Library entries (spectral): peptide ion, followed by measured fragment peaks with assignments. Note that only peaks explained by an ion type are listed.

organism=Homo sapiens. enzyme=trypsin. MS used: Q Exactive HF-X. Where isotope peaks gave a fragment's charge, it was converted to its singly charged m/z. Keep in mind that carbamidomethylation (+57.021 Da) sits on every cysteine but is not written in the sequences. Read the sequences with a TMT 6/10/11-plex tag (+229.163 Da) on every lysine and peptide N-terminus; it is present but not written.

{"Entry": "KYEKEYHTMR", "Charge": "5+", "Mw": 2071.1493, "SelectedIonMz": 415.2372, "mz": [1365.838, 110.072, 1337.843, 230.171, 1500.906, 407.208, 136.076, 175.119, 1208.800, 544.267, 1236.795, 1528.903, 526.257, 306.160, 411.837, 750.493, 412.037, 102.055, 879.536, 587.430, 689.321, 559.435, 158.093, 707.332, 301.130], "rel": [100, 93, 88, 60, 58, 54, 47, 33, 29, 27, 25, 25, 25, 18, 15, 13, 11, 11, 10, 10, 8, 7, 7, 6, 6], "assignment": ["b_5", "H immonium", "a_5", "whole tag", "a_6", "y_3", "Y immonium", "y_1", "a_4", "y_4", "b_4", "b_6", "y_4-H2O", "y_2", "prec-NH3^5", "b_2", "prec-NH3^5 isotope", "E immonium", "b_3", "b_1", "y_5-H2O", "a_1", "y_1-NH3", "y_5", "int. YH"]}
Estimated confidence: 0.99

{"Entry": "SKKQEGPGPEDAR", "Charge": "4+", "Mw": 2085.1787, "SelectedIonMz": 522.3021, "mz": [246.157, 1841.040, 230.171, 175.119, 1499.915, 1345.840, 1288.823, 1442.900, 798.374, 229.130, 158.093, 342.131, 101.071, 644.920], "rel": [100, 72, 35, 25, 25, 22, 8, 8, 5, 5, 4, 3, 3, 3], "assignment": ["y_2", "b_11", "whole tag", "y_1", "b_8", "b_6", "b_5", "b_7", "y_8", "y_2-NH3", "y_1-NH3", "int. PED", "Q immonium", "b_5++"]}
Estimated confidence: 0.99

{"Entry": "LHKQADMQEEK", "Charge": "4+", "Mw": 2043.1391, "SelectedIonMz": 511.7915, "mz": [1151.697, 230.171, 376.277, 837.573, 965.632, 505.320, 634.363, 937.637, 1036.669, 101.071, 1134.670, 240.661, 745.394, 104.053, 809.577, 1282.738, 110.071, 487.308, 102.055, 315.260], "rel": [100, 51, 27, 25, 24, 18, 13, 10, 8, 7, 7, 7, 7, 7, 6, 6, 5, 5, 4, 3], "assignment": ["b_6", "whole tag", "y_1", "b_3", "b_4", "y_2", "y_3", "a_4", "b_5", "Q immonium", "b_6-NH3", "b_2++", "y_4-NH3", "M immonium", "a_3", "b_7", "H immonium", "y_2-H2O", "E immonium", "a_1"]}
Estimated confidence: 0.99

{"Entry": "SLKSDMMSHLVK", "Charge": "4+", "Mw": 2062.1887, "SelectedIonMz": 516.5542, "mz": [989.606, 110.072, 475.345, 1120.647, 1338.719, 1251.688, 376.277, 1320.710, 588.430, 230.171, 1310.725, 1223.691, 1447.784, 104.053, 725.489, 1475.780, 197.104, 225.099, 223.156, 787.546, 251.151, 1092.651, 317.203], "rel": [100, 88, 59, 52, 47, 44, 40, 34, 32, 24, 24, 20, 10, 7, 6, 4, 4, 4, 4, 3, 3, 3, 2], "assignment": ["b_5", "H immonium", "y_2", "b_6", "b_8", "b_7", "y_1", "b_8-H2O", "y_3", "whole tag", "a_8", "a_7", "a_9", "M immonium", "y_4", "b_9", "int. SH-CO", "int. SH", "int. HL-CO", "b_3", "int. HL", "a_6", "b_1"]}
Estimated confidence: 0.99

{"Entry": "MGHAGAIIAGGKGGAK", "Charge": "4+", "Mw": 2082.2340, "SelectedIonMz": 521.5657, "mz": [683.351, 754.388, 555.293, 1103.697, 527.298, 447.314, 376.277, 1032.660, 1216.781, 230.171, 626.330, 726.393, 418.233, 110.072, 839.479, 867.473, 561.357, 975.638], "rel": [100, 65, 59, 52, 40, 36, 35, 31, 28, 26, 25, 19, 16, 14, 11, 7, 6, 5], "assignment": ["b_5", "b_6", "b_3", "y_8", "a_3", "y_2", "y_1", "y_7", "y_9", "whole tag", "b_4", "a_6", "b_2", "H immonium", "a_7", "b_7", "y_4", "y_6"]}
Estimated confidence: 0.99